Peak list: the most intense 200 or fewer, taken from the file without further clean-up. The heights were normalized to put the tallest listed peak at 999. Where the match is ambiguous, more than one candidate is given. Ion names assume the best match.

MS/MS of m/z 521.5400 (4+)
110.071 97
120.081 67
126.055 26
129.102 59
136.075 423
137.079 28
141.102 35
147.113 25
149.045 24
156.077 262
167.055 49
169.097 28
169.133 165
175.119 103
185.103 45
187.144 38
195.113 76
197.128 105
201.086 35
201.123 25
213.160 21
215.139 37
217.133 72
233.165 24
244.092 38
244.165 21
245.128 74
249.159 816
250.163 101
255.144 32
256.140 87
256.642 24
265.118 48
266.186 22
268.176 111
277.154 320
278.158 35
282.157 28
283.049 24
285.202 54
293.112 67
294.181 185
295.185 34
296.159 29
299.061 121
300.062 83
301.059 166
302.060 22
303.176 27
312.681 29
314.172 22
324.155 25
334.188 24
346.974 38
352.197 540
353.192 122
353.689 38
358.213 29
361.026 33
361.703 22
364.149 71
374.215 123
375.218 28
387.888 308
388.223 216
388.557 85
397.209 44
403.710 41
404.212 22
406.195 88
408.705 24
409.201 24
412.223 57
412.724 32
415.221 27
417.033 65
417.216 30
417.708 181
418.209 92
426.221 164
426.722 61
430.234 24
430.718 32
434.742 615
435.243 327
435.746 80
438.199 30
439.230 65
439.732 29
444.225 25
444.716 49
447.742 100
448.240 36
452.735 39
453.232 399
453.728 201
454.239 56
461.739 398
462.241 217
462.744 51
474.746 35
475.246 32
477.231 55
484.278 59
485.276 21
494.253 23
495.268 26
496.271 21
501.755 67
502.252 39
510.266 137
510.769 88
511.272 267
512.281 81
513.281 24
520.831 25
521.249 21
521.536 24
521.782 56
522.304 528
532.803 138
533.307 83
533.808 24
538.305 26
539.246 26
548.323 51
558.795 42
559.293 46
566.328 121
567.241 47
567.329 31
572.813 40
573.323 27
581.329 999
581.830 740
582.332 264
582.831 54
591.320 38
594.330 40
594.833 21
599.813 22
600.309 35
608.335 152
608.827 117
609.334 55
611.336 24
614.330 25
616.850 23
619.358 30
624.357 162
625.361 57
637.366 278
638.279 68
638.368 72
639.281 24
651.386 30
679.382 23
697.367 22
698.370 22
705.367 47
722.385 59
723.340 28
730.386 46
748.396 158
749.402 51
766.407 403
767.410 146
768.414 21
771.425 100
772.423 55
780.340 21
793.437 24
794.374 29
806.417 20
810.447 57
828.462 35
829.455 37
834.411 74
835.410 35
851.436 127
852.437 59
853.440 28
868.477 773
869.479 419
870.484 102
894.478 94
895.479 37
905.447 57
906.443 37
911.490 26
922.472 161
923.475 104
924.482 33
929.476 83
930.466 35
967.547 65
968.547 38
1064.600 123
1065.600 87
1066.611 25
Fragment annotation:
Imm-H 110.071
Imm-F 120.081
int(AP-CO) 141.102
int(AP) 169.097
int(PV-CO) 169.133
y1 175.119
int(PP) 195.113
int(PV) 197.128
int(EA) 201.086
int(PF-CO) 217.133
int(EN) 244.092
int(PF) 245.128
y4++ 256.140
y4++ 13C 256.642
b2-NH3 268.176
b2 285.202
int(PPV) 294.181
int(PPV) 13C 295.185
y2 303.176
y5++ 312.681
int(PPE) 324.155
int(PFL) 358.213
b6++ 361.703
y3 374.215
y3 13C 375.218
y10+++ 387.888
y10+++ 13C 388.223
y10+++ 13C2 388.557
b7-H2O++ 417.216
b7-NH3++ 417.708
b7-NH3++ 13C 418.209
b7++ 426.221
b7++ 13C 426.722
y7++ 434.742
y7++ 13C 435.243
y7++ 13C2 435.746
int(PPEN) 438.199
b8-H2O++ 452.735
b8++ 461.739
b8++ 13C 462.241
b8++ 13C2 462.744
y8++ 484.278
int(PFLH) 495.268
b9-NH3++ 501.755
b9-NH3++ 13C 502.252
b9++ 510.266
b9++ 13C 510.769
y4 511.272
precursor++++ 521.536
precursor++++ 13C 521.782
y9++ 532.803
y9++ 13C 533.307
y9++ 13C2 533.808
int(PPVPF) 538.305
b10++ 558.795
b10++ 13C 559.293
int(PPENE) 567.241
y10-NH3++ 572.813
y10++ 581.329
y10++ 13C 581.830
y10++ 13C2 582.332
y10++ 13C3 582.831
b5-NH3 591.320
b11-NH3++ 599.813
y16+++ 600.309
y11++ 616.850
y5 624.357
y5 13C 625.361
int(PPENEA) 638.279
int(PPENEA) 13C 639.281
int(PPVPFL) 651.386
b6-NH3 705.367
b13++ 730.386
y6 771.425
y6 13C 772.423
b7-NH3 834.411
b7-NH3 13C 835.410
b7 851.436
b7 13C 852.437
b7 13C2 853.440
y7 868.477
y7 13C 869.479
y7 13C2 870.484
a8 894.478
a8 13C 895.479
b8-NH3 905.447
b8-NH3 13C 906.443
b8 922.472
b8 13C 923.475
b8 13C2 924.482
y8 967.547
y8 13C 968.547
y9 1064.600
y9 13C 1065.600
y9 13C2 1066.611
Top candidate: KRPPENEAPPVPFLHAQR, 90%
Theoretical neutral mass: 2082.1123 Da | Share of listed intensity explained: 56% | Bonds covered: 13 of 17 | Protein: GPI-anchor transamidase component PIGT (PIGT, Q969N2) | Position in protein: 339-356 | Precursor neutral mass: 2082.131 Da | Order not fixed by the main ion series: K1-R2, P3-N6

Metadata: Organism(s): Homo sapiens. The method of fragmentation was HCD.